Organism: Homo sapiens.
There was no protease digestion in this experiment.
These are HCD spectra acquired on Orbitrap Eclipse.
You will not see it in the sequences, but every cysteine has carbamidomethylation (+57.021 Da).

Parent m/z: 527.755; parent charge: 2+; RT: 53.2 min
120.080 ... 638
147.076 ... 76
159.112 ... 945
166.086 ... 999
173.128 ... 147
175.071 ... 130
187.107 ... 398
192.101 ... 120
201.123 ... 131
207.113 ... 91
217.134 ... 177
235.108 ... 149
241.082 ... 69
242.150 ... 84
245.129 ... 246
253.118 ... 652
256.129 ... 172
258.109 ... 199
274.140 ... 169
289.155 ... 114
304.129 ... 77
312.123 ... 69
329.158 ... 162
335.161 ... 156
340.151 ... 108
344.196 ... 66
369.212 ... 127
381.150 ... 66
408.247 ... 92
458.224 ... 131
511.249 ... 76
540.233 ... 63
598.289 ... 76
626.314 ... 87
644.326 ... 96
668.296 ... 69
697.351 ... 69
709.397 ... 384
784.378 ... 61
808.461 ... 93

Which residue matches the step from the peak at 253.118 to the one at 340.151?
With a residue mass of 87.032, serine (S) matches the gap of 87.033.

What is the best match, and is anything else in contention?
SVSLQEASSF
ID confidence: 99%

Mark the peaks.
{"immonium F": 120.080, "int. SS-CO": 147.076, "a2": 159.112, "y1": 166.086, "int. SL-CO": 173.128, "int. SS": 175.071, "b2": 187.107, "int. SL": 201.123, "y2-H2O": 235.108, "int. LQ": 242.150, "y2": 253.118, "b3-H2O": 256.129, "int. QE": 258.109, "b3": 274.140, "y3": 340.151, "b4-H2O": 369.212, "int. SLQE": 458.224, "y5": 540.233, "b6-H2O": 626.314, "b6": 644.326, "y6": 668.296, "b7-H2O": 697.351, "b8-H2O": 784.378}

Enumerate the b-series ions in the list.
b2, b3 and b6.

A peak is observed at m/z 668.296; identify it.
At m/z 668.296: y6, corresponding to the last 6 residues (QEASSF), charge 1+.

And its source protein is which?
Proline-rich protein 4 (PRR4, Q16378), residues 109 to 118.

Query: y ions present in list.
y1, y2, y3, y5 and y6.